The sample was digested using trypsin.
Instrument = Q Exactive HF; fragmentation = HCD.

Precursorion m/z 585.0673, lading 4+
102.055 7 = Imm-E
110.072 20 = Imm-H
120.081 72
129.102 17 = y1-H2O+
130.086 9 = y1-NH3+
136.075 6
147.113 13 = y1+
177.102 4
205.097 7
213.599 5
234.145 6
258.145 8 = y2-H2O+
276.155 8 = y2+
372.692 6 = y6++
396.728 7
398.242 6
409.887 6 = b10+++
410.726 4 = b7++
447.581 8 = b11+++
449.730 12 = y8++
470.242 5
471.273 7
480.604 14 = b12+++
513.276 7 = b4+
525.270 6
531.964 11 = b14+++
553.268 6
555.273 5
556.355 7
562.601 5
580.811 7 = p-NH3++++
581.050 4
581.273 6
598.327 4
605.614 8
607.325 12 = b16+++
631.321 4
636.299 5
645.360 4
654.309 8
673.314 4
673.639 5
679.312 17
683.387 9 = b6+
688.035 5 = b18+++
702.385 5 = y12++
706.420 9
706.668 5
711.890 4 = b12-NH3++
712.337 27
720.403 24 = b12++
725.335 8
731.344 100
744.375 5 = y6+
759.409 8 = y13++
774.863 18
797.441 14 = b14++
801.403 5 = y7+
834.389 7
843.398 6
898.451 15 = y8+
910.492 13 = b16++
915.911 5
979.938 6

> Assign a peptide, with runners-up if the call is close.
1. IQRDVAHNHRLVPGPELEEK	0.99

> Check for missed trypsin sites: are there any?
Missed cleavage count: 2; located after R3 and R10.